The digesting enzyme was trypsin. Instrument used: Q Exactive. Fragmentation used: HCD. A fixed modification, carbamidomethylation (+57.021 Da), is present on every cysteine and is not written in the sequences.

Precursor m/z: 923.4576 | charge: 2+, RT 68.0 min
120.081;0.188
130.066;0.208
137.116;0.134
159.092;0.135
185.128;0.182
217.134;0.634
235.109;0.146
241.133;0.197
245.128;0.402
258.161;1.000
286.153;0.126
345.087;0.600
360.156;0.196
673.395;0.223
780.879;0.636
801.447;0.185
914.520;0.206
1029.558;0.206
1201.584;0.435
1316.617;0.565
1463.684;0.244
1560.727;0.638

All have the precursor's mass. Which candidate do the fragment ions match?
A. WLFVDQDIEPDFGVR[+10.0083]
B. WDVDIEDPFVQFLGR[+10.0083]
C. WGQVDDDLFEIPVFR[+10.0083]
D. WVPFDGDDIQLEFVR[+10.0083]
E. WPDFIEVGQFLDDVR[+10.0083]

Option D. For the b and y ions, the match counts are 1 for A, 1 for B, 1 for C, 10 for D and 1 for E.

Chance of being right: 99%
Annotated peaks: 120.081 F immonium; 159.092 W immonium; 185.128 y1+; 217.134 internal PF-CO; 245.128 internal PF; 258.161 a2+; 286.153 b2+; 360.156 internal PFD; 673.395 y5+; 780.879 y13++; 801.447 y6+; 914.520 y7+; 1029.558 y8+; 1201.584 y10+; 1316.617 y11+; 1463.684 y12+; 1560.727 y13+